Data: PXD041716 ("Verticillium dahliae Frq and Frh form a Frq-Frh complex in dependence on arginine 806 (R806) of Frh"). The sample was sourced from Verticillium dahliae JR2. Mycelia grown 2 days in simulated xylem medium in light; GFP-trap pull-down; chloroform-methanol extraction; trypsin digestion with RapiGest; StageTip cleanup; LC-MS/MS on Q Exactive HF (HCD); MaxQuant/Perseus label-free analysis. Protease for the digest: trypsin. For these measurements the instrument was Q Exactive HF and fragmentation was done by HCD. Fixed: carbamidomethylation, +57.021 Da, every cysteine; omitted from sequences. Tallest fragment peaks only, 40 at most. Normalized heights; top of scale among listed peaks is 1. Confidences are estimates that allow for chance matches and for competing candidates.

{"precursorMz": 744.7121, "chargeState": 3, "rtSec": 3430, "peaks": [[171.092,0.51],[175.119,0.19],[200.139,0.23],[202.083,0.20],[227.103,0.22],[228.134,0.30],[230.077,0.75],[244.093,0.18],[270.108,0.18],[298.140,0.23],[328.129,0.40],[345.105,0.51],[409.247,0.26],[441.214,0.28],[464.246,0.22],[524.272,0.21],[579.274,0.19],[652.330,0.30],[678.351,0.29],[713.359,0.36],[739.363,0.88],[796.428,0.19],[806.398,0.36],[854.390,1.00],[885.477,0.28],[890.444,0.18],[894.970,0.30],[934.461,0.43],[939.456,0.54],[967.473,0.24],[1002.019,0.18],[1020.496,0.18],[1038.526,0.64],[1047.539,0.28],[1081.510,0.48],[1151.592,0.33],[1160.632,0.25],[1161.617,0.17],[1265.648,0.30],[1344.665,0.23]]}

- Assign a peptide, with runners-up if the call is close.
  1. NDDVLRPEVLNLDSGADYVK, very high

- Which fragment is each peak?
  409.247: y(3) | 524.272: y(4) | 652.330: y(6) | 739.363: y(7) | 854.390: y(8) | 967.473: y(9) | 1081.510: y(10) | 894.970: y(16)^2 | 1002.019: y(18)^2 | 230.077: b(2) | 345.105: b(3) | 713.359: b(6) | 939.456: b(8) | 1038.526: b(9) | 1265.648: b(11) | 202.083: a(2) | 200.139: int(LN-CO) | 227.103: int(PE) | 228.134: int(LN) | 244.093: int(GAD)

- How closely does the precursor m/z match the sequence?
  The m/z should be 744.7096 in theory, so the error is +3.3 ppm.

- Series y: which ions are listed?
  y3, y4, y6, y7, y8, y9, y10, y16 and y18.